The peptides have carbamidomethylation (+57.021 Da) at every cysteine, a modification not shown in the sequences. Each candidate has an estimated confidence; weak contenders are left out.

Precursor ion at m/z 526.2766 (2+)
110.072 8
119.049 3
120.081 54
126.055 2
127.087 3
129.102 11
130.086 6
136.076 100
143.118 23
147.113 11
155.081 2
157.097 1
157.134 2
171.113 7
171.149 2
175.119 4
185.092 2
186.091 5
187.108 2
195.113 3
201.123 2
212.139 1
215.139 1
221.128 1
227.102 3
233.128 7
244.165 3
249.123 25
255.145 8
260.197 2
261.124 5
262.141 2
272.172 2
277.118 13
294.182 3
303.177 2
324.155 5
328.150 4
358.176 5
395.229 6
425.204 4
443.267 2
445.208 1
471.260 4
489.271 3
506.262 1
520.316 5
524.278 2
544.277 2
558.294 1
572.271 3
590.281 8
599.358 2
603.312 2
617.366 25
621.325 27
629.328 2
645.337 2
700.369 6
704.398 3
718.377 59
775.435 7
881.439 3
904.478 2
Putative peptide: FEASPPYIK
Probability correct: 0.98
Molecular formula: C51H74N10O14
Precursor mass error: +0.0 ppm
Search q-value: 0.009
Neutral mass: 1050.539 Da
Peak identities: imm. F at 120.081 | y_1-18 at 129.102 | y_1-17 at 130.086 | imm. Y at 136.076 | y_1 at 147.113 | int. SP-28 at 157.097 | int. SP at 185.092 | int. PP at 195.113 | int. PY-28 at 233.128 | a_2 at 249.123 | y_2 at 260.197 | int. PY at 261.124 | b_2 at 277.118 | int. PPY at 358.176 | int. SPPY at 445.208 | int. PPYI at 471.260 | y_4 at 520.316 | y_5 at 617.366 | y_6 at 704.398 | y_7 at 775.435 | y_8 at 904.478
Likely also present: GLYPPETFK (2+, m/z 526.28): b_2 at 171.113 | y_2 at 294.182 | y_3 at 395.229 | y_5 at 621.325 | y_6 at 718.377 | y_7 at 881.439

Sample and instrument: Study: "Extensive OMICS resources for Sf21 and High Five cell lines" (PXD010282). Species in the dataset: Spodoptera frugiperda and Trichoplusia ni. The sample: strain: Sf21; material: cells; extract: tryptic peptides, high pH reversed-phase prefractionated; method: MaxQuant Andromeda peak list, HCD FTMS. The proteins underwent trypsin digestion. The peak lists were processed by MaxQuant, which moves fragments of known charge to their 1+ m/z.